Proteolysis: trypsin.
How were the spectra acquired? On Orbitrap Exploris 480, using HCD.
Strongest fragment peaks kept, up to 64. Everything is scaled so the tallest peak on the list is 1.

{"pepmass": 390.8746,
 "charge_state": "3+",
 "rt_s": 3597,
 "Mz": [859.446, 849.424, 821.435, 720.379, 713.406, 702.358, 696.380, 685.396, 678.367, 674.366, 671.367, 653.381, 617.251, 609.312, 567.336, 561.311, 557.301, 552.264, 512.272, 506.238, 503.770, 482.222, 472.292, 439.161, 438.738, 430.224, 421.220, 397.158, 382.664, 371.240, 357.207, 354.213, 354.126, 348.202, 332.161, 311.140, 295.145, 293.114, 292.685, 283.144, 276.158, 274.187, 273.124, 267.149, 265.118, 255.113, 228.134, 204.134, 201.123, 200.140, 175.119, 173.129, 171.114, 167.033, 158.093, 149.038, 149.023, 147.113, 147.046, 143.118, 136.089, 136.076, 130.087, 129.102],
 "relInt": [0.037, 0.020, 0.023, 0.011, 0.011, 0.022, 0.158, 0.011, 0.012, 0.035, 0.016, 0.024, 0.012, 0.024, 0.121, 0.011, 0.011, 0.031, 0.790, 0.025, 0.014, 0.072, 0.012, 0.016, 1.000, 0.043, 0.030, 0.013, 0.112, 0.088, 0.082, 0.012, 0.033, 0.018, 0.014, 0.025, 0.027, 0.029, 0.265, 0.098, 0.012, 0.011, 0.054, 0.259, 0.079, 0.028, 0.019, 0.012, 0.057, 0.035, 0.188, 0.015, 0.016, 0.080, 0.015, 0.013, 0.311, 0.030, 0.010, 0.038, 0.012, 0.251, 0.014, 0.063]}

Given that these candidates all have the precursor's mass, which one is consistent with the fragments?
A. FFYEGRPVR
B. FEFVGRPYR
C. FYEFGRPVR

FFYEGRPVR, labeled A. b and y ion matches: 9 for A, 2 for B and 6 for C.

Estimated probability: 0.99
Annotated peaks: y1 = 175.119 | y2 = 274.187 | y3 = 371.240 | y5++ = 292.685 | y6 = 713.406 | y6++ = 357.207 | y7++ = 438.738 | y8++ = 512.272 | b2 = 295.145 | y1-NH3 = 158.093 | y3-NH3 = 354.213 | y5-NH3 = 567.336 | y6-NH3 = 696.380 | y6-H2O++ = 348.202 | y7-NH3 = 859.446 | y7-NH3++ = 430.224 | a2 = 267.149 | int YE-CO = 265.118 | int FY-CO = 283.144 | int YE = 293.114 | int FY = 311.140 | int YEGR = 506.238 | imm Y = 136.076